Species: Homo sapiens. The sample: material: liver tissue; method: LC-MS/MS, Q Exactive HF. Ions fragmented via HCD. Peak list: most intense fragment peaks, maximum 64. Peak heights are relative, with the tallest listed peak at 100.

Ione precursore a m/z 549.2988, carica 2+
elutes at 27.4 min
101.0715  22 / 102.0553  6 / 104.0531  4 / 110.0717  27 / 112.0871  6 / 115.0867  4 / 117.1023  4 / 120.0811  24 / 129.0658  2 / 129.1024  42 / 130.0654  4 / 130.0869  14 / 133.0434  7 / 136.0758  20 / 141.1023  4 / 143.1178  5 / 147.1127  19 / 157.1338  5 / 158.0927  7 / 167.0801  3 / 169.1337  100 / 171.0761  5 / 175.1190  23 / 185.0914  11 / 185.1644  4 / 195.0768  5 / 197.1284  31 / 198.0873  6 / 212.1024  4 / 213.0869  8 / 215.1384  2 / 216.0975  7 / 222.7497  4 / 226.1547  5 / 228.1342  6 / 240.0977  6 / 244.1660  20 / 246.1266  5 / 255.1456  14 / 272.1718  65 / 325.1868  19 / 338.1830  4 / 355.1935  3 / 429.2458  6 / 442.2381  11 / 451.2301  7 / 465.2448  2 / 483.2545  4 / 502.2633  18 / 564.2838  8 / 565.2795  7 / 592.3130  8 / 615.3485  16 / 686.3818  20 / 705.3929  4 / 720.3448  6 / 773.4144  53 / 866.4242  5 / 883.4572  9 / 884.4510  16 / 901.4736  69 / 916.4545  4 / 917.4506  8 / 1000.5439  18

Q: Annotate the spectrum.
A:
175.1190 y1 +R
272.1718 y2 +P
502.2633 y4 +TE
615.3485 y5 +I
686.3818 y6 +A
773.4144 y7 +S
901.4736 y8 +Q
1000.5439 y9 +V
197.1284 b2 +PV
325.1868 b3 +Q
483.2545 b5 +SA
158.0927 y1-NH3
255.1456 y2-NH3
883.4572 y8-H2O
884.4510 y8-NH3
442.2381 y8-H2O(2+)
465.2448 b5-H2O
169.1337 a2
198.0873 int QS-H2O
215.1384 int IT
216.0975 int QS
228.1342 int VQ
101.0715 immonium Q
102.0553 immonium E
112.0871 immonium R-NH3

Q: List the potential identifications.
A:
  PVQSAITEPR (confidence 99%)